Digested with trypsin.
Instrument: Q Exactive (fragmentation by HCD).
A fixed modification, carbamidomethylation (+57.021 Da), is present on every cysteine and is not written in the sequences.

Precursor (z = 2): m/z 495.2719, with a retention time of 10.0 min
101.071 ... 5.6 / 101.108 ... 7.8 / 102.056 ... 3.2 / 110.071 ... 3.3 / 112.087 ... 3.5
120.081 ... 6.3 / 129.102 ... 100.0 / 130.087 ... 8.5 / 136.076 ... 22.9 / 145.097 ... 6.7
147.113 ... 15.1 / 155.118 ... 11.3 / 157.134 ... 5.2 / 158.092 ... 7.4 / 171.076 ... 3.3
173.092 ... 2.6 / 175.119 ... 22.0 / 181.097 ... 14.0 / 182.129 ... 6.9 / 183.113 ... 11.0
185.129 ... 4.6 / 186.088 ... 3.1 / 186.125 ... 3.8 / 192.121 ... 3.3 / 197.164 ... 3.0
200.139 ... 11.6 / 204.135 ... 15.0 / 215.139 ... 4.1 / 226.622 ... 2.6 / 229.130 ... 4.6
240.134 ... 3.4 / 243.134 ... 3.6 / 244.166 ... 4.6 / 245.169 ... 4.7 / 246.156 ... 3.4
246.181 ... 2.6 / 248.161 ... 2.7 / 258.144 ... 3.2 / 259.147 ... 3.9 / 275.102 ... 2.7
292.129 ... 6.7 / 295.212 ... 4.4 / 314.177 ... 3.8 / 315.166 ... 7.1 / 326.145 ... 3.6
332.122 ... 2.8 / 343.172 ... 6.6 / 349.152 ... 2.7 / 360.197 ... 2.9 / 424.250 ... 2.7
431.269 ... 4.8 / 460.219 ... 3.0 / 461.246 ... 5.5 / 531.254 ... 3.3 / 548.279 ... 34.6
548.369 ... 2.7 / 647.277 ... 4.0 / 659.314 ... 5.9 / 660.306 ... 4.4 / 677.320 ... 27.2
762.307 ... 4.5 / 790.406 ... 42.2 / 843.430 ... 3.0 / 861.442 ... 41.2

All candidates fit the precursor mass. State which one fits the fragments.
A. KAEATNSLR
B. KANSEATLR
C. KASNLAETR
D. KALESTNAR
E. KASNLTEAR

D, namely KALESTNAR. Per candidate, the matched b and y ions number 4 for A, 5 for B, 4 for C, 9 for D and 5 for E.

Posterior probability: 99%
Peak labels: 101.108 is a1; 102.056 is immonium E; 112.087 is immonium R-NH3; 157.134 is AL-CO internal; 158.092 is y1-NH3; 175.119 is y1; 182.129 is b2-H2O; 183.113 is b2-NH3; 185.129 is AL internal; 186.088 is NA internal; 200.139 is b2; 215.139 is LE-CO internal; 229.130 is y2-NH3; 243.134 is LE internal; 246.156 is y2; 295.212 is b3-H2O; 343.172 is y3-NH3; 360.197 is y3; 461.246 is y4; 531.254 is y5-NH3; 548.279 is y5; 659.314 is y6-H2O; 677.320 is y6; 790.406 is y7; 843.430 is y8-H2O; 861.442 is y8